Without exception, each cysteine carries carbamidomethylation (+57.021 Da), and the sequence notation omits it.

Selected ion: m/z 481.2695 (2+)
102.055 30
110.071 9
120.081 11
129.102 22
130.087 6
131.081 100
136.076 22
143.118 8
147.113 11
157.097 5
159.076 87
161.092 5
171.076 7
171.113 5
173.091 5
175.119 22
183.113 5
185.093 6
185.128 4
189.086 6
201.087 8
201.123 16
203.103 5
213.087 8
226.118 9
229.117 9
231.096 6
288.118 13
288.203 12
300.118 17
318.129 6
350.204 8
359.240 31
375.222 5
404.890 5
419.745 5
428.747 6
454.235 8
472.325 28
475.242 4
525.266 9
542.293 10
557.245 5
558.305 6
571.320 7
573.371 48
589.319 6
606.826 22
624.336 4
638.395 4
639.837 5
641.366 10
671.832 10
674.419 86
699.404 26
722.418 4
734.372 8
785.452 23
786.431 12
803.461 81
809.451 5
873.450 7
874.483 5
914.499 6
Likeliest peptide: SAETTLALR [99%]
Mods: none
Calculated mass: 960.5240 Da
Error: +0.5 ppm
Share of listed intensity explained: 62%
Bond coverage: 7 of 8
Peak assignments: 175.119 [y(1)] | 288.203 [y(2)] | 359.240 [y(3)] | 472.325 [y(4)] | 573.371 [y(5)] | 674.419 [y(6)] | 803.461 [y(7)] | 159.076 [b(2)] | 288.118 [b(3)] | 785.452 [y(7)-H2O] | 786.431 [y(7)-NH3] | 428.747 [y(8)-H2O(2+)] | 131.081 [a(2)] | 173.091 [int AE-CO] | 185.093 [int TT-H2O] | 185.128 [int LA] | 201.087 [int AE] | 203.103 [int TT] | 213.087 [int ET-H2O] | 231.096 [int ET] | 102.055 [imm. E]
Probable second peptide in the scan: KALDNVTPQVEVK/3 at m/z 480.94, with 147.113 [y(1)] | 375.222 [y(3)] | 542.293 [b(5)] | 641.366 [b(6)] | 699.404 [y(6)]

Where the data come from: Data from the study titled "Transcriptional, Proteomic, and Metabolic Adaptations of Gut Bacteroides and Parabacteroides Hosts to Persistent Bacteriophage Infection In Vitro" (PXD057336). The enzyme used for digestion was trypsin. Fragmentation by HCD; spectra measured on Orbitrap Exploris 480.